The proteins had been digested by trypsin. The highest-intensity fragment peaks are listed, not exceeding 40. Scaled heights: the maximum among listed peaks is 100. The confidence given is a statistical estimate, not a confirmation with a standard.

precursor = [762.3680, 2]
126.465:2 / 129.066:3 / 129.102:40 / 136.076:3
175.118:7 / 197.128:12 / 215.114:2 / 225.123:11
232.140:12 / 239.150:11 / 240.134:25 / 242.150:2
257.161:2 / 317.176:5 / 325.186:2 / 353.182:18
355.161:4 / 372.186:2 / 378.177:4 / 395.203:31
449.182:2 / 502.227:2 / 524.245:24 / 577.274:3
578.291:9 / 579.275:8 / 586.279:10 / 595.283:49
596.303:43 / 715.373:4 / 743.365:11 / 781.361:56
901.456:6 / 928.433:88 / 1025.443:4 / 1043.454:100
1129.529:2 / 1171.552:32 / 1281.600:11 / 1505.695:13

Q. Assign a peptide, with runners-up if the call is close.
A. (-17.03)-QIQKDFWAEYGR (near certain)

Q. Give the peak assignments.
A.
1043.454	y8
928.433	y7
781.361	y6
595.283	y5
596.303	b5
1171.552	y9
395.203	y3
524.245	y4
353.182	b3
232.140	y2
197.128	a2
225.123	b2
1281.600	y10-18
743.365	b6
586.279	y9^2
578.291	b5-18
579.275	b5-17
175.118	y1
378.177	y3-17
715.373	a6
1025.443	y8-18
136.076	Y immonium
577.274	y5-18
242.150	internal IQ
257.161	internal QK
449.182	internal DFW
1129.529	b9
325.186	a3
372.186	b6^2
215.114	y2-17

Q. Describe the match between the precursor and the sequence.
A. Expected m/z 762.3675; deviation +0.6 ppm.

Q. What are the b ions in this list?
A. b2, b3, b5, b6 and b9.

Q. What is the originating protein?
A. Phosphoglucomutase (SMACR_04221, A0A8S8ZTC5), residues 408 to 419.

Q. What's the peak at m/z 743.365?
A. At m/z 743.365 the ion is b6, which denotes the first 6 residues (QIQKDF), charge 1+.